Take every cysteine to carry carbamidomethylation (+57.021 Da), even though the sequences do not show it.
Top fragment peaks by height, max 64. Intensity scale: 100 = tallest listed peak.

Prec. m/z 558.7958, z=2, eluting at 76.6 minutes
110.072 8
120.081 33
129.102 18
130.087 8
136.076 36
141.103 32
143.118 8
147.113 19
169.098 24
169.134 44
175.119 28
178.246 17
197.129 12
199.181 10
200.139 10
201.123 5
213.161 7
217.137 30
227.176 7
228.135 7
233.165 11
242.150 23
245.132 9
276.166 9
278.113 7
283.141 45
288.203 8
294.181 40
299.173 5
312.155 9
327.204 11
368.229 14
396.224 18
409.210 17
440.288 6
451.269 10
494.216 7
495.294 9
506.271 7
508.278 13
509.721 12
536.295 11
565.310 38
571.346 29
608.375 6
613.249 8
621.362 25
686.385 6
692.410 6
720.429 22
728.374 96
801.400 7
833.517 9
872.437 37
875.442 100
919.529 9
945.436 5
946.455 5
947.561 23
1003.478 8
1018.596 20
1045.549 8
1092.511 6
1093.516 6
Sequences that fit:
* AGLFYNYIR (confidence 99%)
Elemental formula: C54H77N13O13 | Monoisotopic mass: 1115.5764 Da | Intensity explained: 33% | Cleavages seen: 7 of 8 | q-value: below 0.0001 | Neutral mass: 1115.577 Da | Stretches of unproven order: G2-L3
Peak identities: 875.442 (y6); 728.374 (y5); 565.310 (y4); 136.076 (Imm-Y); 120.081 (Imm-F); 175.119 (y1); 242.150 (b3); 451.269 (y3); 288.203 (y2); 1045.549 (y8)

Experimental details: Species: Moorella thermoacetica ATCC 39073. Sample conditions: strain: ATCC 39073. The peptides result from digestion with trypsin. Recorded with HCD fragmentation (instrument: Orbitrap Fusion Lumos).